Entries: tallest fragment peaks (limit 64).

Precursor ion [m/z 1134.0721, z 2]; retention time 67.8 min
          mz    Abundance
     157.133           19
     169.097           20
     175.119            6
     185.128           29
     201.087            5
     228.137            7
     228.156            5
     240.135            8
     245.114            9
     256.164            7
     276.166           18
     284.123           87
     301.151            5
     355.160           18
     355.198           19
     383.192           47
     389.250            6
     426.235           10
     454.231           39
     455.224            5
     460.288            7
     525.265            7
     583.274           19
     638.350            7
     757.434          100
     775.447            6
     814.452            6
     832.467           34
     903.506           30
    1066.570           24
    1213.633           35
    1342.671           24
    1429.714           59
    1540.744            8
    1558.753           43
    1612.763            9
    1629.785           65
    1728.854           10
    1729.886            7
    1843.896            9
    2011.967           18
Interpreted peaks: 175.12 (y1), 276.17 (y2), 389.25 (y3), 460.29 (y4), 775.45 (y6), 832.47 (y7), 903.51 (y8), 1066.57 (y9), 1213.63 (y10), 1342.67 (y11), 1429.71 (y12), 1558.75 (y13), 1629.79 (y14), 1728.85 (y15), 1843.90 (y16), 2011.97 (y18), 185.13 (b2), 256.16 (b3), 638.35 (b7), 757.43 (y6-H2O), 814.45 (y7-H2O), 1540.74 (y13-H2O), 1612.76 (y14-NH3), 157.13 (a2), 169.10 (internal-AP), 201.09 (internal-AE), 240.14 (internal-APA), 284.12 (internal-PAD), 355.16 (internal-APAD), 383.19 (internal-PADV), 454.23 (internal-PADVA), 583.27 (internal-PADVAE)
Best match: ALAPADVAESEFYAGW(ox)IALTR [more likely than not, 75%]
Observed mass: 2266.130 Da

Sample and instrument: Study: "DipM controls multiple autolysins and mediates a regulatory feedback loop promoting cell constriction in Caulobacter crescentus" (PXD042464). This one is from Caulobacter vibrioides. Cleaved with trypsin. The fragmentation method was HCD, and the measurements were made on Q Exactive Plus.